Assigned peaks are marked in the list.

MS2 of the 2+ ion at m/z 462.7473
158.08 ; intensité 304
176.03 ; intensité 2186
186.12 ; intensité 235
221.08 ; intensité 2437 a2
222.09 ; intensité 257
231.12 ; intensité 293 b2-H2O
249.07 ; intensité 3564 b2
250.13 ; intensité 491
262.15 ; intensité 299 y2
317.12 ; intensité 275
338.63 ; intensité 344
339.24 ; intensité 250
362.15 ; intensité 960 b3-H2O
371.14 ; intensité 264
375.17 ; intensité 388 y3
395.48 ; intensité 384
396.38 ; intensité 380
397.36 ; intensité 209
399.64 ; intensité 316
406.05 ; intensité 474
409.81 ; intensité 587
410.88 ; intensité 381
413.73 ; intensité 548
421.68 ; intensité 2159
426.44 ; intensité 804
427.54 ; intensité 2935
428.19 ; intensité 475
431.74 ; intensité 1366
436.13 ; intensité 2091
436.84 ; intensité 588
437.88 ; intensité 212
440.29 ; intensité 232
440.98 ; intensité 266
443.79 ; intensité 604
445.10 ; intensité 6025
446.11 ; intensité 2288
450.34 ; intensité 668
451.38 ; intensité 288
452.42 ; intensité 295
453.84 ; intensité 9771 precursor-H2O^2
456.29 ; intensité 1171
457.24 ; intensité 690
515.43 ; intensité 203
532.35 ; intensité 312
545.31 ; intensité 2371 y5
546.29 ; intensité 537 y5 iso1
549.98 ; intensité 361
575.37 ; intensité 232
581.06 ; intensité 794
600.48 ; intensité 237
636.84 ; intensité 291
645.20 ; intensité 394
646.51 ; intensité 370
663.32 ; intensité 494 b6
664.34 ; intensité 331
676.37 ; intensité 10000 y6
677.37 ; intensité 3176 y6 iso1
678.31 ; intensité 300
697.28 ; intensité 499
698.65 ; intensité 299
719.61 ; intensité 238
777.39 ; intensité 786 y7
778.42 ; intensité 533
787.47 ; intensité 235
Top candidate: FTMGLIDK
Confidence: 99%
Modifications: none | Share of listed intensity explained: 49% | Backbone bonds with an ion: 5 of 7 | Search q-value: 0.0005 | Measured neutral mass: 923.480 Da

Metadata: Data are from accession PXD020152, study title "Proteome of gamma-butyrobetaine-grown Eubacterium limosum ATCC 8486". organism=Eubacterium limosum. Peptides were generated by digestion with trypsin. Mass spectrometer used: Orbitrap Fusion. Fragment masses are of low resolution, good to about 0.5 m/z.